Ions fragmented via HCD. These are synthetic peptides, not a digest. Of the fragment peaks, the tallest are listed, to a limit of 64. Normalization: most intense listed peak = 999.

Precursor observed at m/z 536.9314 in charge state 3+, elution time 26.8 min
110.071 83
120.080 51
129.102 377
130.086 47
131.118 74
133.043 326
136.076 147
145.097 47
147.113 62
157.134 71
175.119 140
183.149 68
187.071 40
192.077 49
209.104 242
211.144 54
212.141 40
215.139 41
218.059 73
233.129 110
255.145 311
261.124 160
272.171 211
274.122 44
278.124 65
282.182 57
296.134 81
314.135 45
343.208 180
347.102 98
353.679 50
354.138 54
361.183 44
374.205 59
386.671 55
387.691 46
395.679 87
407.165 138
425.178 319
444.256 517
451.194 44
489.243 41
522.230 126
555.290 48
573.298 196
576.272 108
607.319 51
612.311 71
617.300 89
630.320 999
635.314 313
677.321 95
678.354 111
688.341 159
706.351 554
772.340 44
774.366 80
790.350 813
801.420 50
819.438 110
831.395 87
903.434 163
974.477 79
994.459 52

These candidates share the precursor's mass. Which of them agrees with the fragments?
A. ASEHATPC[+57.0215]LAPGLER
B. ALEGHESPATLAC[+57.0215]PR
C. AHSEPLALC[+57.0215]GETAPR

C - AHSEPLALC[+57.0215]GETAPR. Compare the matched b and y ions: 2 for A, 2 for B and 18 for C.

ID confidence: firm
Peaks accounted for: H immonium at 110.071, C(cam) immonium at 133.043, y1 at 175.119, internal PL-28 at 183.149, internal GE at 187.071, b2 at 209.104, internal PL at 211.144, internal C[+57.0215]G at 218.059, y2-17 at 255.145, y2 at 272.171, internal LC[+57.0215] at 274.122, b3-18 at 278.124, internal PLA at 282.182, b3 at 296.134, internal SEP at 314.135, y3 at 343.208, internal C[+57.0215]GE at 347.102, b7(2+) at 353.679, internal HSE at 354.138, y7-18(2+) at 386.671, y7(2+) at 395.679, b4-18 at 407.165, b4 at 425.178, y4 at 444.256, internal HSEP at 451.194, b5 at 522.230, y5-18 at 555.290, y5 at 573.298, a6 at 607.319, y6-18 at 612.311, b6-18 at 617.300, y6 at 630.320, b6 at 635.314, a7 at 678.354, b7-18 at 688.341, b7 at 706.351, y7-18 at 772.340, y7 at 790.350, b8-18 at 801.420, b8 at 819.438, y8 at 903.434, y9 at 974.477